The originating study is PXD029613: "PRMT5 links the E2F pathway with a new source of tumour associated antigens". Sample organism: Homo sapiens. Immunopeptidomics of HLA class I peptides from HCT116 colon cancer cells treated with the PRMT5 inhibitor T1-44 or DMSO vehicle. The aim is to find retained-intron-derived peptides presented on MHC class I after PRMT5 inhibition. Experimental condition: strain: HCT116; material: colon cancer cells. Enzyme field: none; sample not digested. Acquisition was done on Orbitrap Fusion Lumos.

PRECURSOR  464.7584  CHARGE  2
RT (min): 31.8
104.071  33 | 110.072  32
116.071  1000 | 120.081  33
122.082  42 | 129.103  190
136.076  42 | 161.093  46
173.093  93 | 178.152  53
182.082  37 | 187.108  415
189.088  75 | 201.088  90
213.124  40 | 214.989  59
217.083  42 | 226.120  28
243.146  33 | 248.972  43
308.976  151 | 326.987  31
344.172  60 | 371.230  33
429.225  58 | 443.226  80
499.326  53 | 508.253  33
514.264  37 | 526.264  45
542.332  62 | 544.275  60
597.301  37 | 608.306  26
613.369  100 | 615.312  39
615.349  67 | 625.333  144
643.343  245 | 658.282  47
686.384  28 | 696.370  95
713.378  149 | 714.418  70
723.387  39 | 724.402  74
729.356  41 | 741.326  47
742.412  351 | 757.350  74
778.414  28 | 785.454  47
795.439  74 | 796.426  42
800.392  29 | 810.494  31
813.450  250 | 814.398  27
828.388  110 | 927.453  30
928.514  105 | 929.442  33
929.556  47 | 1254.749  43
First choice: AENKTVVAP (99%)
Molecular formula: C40H69N11O14
Theoretical neutral mass: 927.5025 Da
Error: -0.3 ppm
Cleavages seen: 6 of 8
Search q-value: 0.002
Protein: Procollagen galactosyltransferase 1 (COLGALT1, Q8NBJ5)
Neutral mass: 927.502 Da
Fragment matches: 116.071 y1; 173.093 a2; 187.108 y2; 201.088 b2; 243.146 int. NK; 371.230 int. TVVA; 443.226 b4; 526.264 b5-H2O; 544.275 b5; 615.349 a6; 625.333 b6-H2O; 643.343 b6; 714.418 a7; 724.402 b7-H2O; 742.412 b7; 785.454 a8; 795.439 b8-H2O; 796.426 b8-NH3; 813.450 b8; 928.514 parent